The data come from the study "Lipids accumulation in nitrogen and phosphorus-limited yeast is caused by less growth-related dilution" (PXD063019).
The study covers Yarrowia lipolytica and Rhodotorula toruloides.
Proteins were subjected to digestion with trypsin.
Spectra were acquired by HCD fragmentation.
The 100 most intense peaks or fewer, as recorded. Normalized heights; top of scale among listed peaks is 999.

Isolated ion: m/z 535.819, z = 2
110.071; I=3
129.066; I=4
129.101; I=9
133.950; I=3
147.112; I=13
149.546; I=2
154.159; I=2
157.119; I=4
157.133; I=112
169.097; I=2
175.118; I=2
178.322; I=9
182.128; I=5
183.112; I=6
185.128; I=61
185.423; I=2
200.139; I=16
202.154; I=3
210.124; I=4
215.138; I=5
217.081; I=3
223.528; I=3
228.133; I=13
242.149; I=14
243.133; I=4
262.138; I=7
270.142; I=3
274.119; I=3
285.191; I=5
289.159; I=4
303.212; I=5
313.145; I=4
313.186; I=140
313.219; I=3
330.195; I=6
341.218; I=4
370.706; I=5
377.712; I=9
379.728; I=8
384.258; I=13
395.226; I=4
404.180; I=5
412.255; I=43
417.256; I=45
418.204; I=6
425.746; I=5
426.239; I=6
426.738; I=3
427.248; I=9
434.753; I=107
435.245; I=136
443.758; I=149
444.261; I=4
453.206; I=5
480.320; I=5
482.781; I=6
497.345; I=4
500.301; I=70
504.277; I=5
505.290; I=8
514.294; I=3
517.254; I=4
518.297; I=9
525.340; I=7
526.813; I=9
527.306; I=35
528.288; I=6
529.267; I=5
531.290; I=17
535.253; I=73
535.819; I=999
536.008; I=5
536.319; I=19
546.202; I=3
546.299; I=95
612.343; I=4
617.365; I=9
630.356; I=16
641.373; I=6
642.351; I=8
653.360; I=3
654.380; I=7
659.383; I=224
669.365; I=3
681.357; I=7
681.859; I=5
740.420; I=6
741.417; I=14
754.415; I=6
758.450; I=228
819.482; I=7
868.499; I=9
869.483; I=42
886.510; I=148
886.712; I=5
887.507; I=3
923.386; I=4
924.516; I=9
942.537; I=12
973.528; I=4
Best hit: ALQVLENRK
Probability: 99%
Elemental formula: C46H83N15O14 | Calculated monoisotopic mass: 1069.6244 Da | Share of listed intensity explained: 88% | Backbone bonds with an ion: 8 of 8 | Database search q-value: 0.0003 | Observed mass: 1069.623 Da | Order not fixed by the main ion series: none
Peak identities: 147.11 = y1, 303.21 = y2, 417.26 = y3, 546.30 = y4, 659.38 = y5, 330.20 = y5^2, 758.45 = y6, 379.73 = y6^2, 886.51 = y7, 443.76 = y7^2, 500.30 = y8^2, 185.13 = b2, 313.19 = b3, 412.26 = b4, 525.34 = b5, 654.38 = b6, 129.10 = y1-H2O, 528.29 = y4-H2O, 529.27 = y4-NH3, 641.37 = y5-H2O, 642.35 = y5-NH3, 741.42 = y6-NH3, 868.50 = y7-H2O, 869.48 = y7-NH3, 434.75 = y7-H2O^2, 435.25 = y7-NH3^2, 395.23 = b4-NH3, 157.13 = a2, 285.19 = a3, 384.26 = a4, 497.35 = a5, 526.81 = prec-H2O^2, 527.31 = prec-NH3^2, 535.82 = prec^2, 200.14 = internal QV-CO, 215.14 = internal LE-CO, 228.13 = internal QV, 242.15 = internal LQ, 243.13 = internal LE, 341.22 = internal LQV, 444.26 = y7^2+i, 536.32 = prec^2+i, 887.51 = y7+i